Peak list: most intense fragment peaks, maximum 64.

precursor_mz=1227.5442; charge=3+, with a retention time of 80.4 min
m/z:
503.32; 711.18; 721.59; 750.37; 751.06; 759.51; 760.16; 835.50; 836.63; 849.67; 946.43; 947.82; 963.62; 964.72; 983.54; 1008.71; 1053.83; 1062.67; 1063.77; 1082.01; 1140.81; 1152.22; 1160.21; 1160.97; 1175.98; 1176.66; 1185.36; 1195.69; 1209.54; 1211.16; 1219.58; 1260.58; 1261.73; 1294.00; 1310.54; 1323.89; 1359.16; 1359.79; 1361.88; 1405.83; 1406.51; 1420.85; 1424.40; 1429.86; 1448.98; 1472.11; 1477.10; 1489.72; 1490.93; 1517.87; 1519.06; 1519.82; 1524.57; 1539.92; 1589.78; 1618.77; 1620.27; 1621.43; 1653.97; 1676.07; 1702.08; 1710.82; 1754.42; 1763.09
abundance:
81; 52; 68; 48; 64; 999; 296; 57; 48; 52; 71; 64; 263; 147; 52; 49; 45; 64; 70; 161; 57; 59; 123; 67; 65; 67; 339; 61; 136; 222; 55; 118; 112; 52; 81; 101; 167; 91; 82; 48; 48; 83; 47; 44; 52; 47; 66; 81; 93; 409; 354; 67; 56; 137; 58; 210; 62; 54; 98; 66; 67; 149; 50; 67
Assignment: GGYYYYHNLETQEGGWDEPPNFVQNSMQLSR at M+1
Probability correct: 0.90
Mods: none
Elemental formula: C164H227N43O53S
Matched intensity: 55%
Bond coverage: 15 of 30
Protein's organism: Homo sapiens
Residues whose order the peaks leave open: G1-Y3, Y5-E10, G14-E18, S26-M27, Q28-R31
Annotation:
- 503.32: y4
- 721.59: y6
- 835.50: y7
- 963.62: y8
- 1062.67: y9
- 1209.54: y10
- 1323.89: y11
- 1420.85: y12
- 711.18: y12^2+
- 1517.87: y13
- 759.51: y13^2+
- 1160.21: y20^2+
- 1620.27: y27^2+
- 1702.08: y28^2+
- 1260.58: b10
- 1361.88: b11
- 1489.72: b12
- 1618.77: b13
- 1082.01: b18^2+
- 1359.16: b23^2+
- 964.72: y8 13C
- 1261.73: b10 13C
- 1519.06: y13 13C

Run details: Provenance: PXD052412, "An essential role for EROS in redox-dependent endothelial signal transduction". The sample was obtained from Homo sapiens. Sample conditions: strain: HUVEC; material: cells. The protease here was trypsin. Spectra from LTQ Orbitrap Elite, fragmentation method CID. Fragment tolerance: 0.5 m/z.